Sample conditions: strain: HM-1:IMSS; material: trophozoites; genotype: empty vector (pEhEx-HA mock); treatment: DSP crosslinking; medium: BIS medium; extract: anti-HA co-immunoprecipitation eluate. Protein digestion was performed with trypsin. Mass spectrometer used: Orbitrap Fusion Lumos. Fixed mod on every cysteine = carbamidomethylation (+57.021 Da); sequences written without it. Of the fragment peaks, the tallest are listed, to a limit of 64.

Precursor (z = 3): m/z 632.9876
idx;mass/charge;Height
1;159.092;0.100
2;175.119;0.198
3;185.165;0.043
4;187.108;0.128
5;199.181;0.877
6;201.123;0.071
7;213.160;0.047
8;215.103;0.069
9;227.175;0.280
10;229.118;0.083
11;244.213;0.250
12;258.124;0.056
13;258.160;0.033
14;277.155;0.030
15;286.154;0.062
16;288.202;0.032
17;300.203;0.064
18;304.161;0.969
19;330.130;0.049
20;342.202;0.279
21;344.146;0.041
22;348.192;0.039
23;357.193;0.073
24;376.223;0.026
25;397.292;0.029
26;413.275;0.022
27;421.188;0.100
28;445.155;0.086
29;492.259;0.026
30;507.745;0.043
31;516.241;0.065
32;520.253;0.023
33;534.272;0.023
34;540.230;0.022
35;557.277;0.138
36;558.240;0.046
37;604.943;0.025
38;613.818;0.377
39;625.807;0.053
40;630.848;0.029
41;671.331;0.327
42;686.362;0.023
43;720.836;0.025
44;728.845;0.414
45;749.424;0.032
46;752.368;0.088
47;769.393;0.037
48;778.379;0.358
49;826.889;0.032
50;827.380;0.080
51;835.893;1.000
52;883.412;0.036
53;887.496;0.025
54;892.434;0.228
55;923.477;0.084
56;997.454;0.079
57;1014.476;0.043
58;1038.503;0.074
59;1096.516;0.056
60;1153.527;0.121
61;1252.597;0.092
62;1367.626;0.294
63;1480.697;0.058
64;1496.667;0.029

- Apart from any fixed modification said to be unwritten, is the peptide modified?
  No, none.

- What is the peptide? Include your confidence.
  LLDVDDIVNMPRPDER
Confidence in the match: 0.99

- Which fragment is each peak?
  175.119 y1
304.161 y2
516.241 y4
769.393 y6
1014.476 y8
507.745 y8++
557.277 y9++
613.818 y10++
728.845 y12++
778.379 y13++
835.893 y14++
892.434 y15++
227.175 b2
342.202 b3
286.154 y2-H2O
752.368 y6-NH3
883.412 y7-NH3
997.454 y8-NH3
1096.516 y9-NH3
826.889 y14-H2O++
827.380 y14-NH3++
199.181 a2
185.165 IV-CO internal
187.108 DV-CO internal
201.123 LD-CO internal
213.160 IV internal
215.103 DV internal
229.118 LD internal
330.130 DVD internal
344.146 DDI internal
445.155 DVDD internal

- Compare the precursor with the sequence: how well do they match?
  The m/z should be 632.9876 in theory, so the error is -0.1 ppm.

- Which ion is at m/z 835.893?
  The signal at m/z 835.893 corresponds to y14++, namely the last 14 residues (DVDDIVNMPRPDER), charge 2+.